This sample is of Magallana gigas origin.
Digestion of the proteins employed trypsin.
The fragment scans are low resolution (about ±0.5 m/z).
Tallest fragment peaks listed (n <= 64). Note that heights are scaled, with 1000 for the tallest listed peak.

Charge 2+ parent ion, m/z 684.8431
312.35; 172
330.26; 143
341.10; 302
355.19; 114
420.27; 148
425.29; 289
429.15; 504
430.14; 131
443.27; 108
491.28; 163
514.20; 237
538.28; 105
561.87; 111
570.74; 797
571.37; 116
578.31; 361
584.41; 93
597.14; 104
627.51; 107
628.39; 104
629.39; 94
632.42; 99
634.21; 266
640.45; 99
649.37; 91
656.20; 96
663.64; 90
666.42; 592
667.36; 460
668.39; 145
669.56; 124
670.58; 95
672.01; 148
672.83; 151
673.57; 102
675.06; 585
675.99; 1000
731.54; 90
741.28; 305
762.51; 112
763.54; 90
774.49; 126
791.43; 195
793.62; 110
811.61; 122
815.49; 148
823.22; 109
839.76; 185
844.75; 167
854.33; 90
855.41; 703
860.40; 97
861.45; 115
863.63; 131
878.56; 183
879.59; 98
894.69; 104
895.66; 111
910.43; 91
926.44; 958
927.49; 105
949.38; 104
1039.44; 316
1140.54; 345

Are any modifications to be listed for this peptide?
No reportable modification.

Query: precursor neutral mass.
It is 1367.672 Da, since (m/z − 1.00728) × 2 gives that value.

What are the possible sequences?
DITLANYSASWK
Certainty: 99%

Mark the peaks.
420.27 → y3
491.28 → y4
578.31 → y5
741.28 → y6
855.41 → y7
926.44 → y8
1039.44 → y9
1140.54 → y10
570.74 → y10^2+
627.51 → y11^2+
330.26 → b3
443.27 → b4
514.20 → b5
791.43 → b7
878.56 → b8
949.38 → b9
425.29 → b4-18
860.40 → b8-18
861.45 → b8-17
675.99 → precursor-18^2+
879.59 → b8 M+1
927.49 → y8 M+1

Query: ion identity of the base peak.
What appears at m/z 675.99 is precursor-18^2+, namely the whole peptide after loss of water.